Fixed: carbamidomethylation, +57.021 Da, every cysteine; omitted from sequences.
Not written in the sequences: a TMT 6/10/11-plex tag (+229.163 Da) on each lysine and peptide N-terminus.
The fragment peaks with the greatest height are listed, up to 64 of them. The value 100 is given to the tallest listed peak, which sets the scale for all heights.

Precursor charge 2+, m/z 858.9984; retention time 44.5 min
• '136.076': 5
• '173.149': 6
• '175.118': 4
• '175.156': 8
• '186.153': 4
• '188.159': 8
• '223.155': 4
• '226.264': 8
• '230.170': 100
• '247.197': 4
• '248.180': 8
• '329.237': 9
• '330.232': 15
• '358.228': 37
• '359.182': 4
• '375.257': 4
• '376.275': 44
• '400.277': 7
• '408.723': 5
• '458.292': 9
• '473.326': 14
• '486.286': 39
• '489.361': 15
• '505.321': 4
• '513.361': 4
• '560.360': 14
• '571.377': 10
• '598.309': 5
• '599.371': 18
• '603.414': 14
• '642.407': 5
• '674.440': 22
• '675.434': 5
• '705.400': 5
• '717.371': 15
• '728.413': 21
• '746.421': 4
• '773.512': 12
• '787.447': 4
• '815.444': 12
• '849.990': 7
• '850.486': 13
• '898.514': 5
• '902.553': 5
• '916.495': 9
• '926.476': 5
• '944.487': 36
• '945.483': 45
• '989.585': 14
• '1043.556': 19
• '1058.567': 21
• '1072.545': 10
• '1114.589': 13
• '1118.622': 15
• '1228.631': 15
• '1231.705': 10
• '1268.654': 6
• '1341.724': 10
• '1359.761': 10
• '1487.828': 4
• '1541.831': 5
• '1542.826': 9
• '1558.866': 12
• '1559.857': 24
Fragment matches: y(1) +K = 376.275, y(2) +L = 489.361, y(4) +AN = 674.440, y(5) +V = 773.512, y(6) +E = 902.553, y(7) +S = 989.585, y(8) +E = 1118.622, y(9) +I = 1231.705, y(10) +Q = 1359.761, b(1) +Q = 358.228, b(2) +Q = 486.286, b(3) +I = 599.371, b(4) +E = 728.413, b(5) +S = 815.444, b(6) +E = 944.487, b(7) +V = 1043.556, b(8) +A = 1114.589, b(9) +N = 1228.631, b(10) +L = 1341.724, b(6)-18 = 926.476, a(1) = 330.232, a(2) = 458.292, a(3) = 571.377, a(5) = 787.447, a(6) = 916.495, precursor-18^2 = 849.990, precursor-17^2 = 850.486, cleaved tag = 230.170
Leading candidate: QQIESEVANLK
Estimated confidence: 0.99
Molecular formula: C69[13C]8H131N17[15N]2O24 | Monoisotopic mass: 1715.9823 Da | Precursor error: -0.1 ppm | Explained intensity: 63% | Backbone bonds with an ion: 10 of 10 | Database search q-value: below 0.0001 | Protein match: COP9 signalosome complex subunit 7a (COPS7A, Q9UBW8) | Stretches of unproven order: none

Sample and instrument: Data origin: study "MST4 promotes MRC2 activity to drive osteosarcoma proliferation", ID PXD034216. Sample origin: Homo sapiens. Conditions of this sample: strain: SaOS-2; material: osteosarcoma cells; tmt mix: MST4 overexpression and empty vector control, three replicates each. Digestion: trypsin. Spectra were recorded on Orbitrap Fusion using HCD fragmentation.